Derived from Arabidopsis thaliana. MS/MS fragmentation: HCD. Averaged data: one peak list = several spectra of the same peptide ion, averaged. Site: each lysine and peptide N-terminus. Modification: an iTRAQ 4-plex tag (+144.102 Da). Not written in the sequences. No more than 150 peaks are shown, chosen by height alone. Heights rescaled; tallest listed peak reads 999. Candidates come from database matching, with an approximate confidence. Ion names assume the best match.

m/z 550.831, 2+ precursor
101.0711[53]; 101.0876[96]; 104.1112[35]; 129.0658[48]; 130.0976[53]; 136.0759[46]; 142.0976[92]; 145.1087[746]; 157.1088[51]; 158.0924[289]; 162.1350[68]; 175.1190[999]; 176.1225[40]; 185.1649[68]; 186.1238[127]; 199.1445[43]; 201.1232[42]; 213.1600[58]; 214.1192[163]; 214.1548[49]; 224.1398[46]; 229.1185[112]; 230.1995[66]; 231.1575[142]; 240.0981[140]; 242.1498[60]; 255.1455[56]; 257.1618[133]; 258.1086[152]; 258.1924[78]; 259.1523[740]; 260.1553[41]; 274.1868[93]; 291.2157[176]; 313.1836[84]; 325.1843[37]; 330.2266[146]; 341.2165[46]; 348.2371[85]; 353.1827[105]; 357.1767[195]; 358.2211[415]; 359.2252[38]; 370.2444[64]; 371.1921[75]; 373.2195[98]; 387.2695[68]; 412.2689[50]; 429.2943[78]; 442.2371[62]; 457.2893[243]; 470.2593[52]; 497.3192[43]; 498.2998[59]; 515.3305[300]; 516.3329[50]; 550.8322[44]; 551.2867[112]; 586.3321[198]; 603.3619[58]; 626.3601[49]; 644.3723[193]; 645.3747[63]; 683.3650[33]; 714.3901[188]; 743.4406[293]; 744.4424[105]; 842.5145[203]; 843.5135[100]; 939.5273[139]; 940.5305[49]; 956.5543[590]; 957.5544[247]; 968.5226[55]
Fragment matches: {"101.0711": "immonium Q", "145.1087": "intact tag", "157.1088": "y1-H2O", "158.0924": "y1-NH3", "175.1190": "y1", "176.1225": "y1 M+1", "185.1649": "internal LV-CO", "199.1445": "internal VV", "201.1232": "internal VE-CO", "213.1600": "internal LV", "214.1548": "internal QL-CO", "229.1185": "internal VE", "231.1575": "a1", "240.0981": "internal EQ-H2O", "242.1498": "internal QL", "257.1618": "y2-NH3", "258.1086": "internal EQ", "259.1523": "b1", "260.1553": "b1 M+1", "274.1868": "y2", "330.2266": "a2", "341.2165": "internal QLV", "353.1827": "internal EQL-H2O", "357.1767": "internal VEQ", "358.2211": "b2", "359.2252": "b2 M+1", "370.2444": "y3-NH3", "371.1921": "internal EQL", "387.2695": "y3", "429.2943": "a3", "457.2893": "b3", "470.2593": "internal VEQL", "497.3192": "y4-H2O", "498.2998": "y4-NH3", "515.3305": "y4", "516.3329": "y4 M+1", "550.8322": "precursor(2+)", "586.3321": "b4", "626.3601": "y5-H2O", "644.3723": "y5", "645.3747": "y5 M+1", "714.3901": "b5", "743.4406": "y6", "744.4424": "y6 M+1", "842.5145": "y7", "843.5135": "y7 M+1"}
Top hit: NVVEQLVR (99%)
Theoretical neutral mass: 1099.6471 Da | Bond coverage: 7 of 7 | From protein: Glycolate oxidase 1 (GLO1, Q9LRR9) | Organism: Arabidopsis thaliana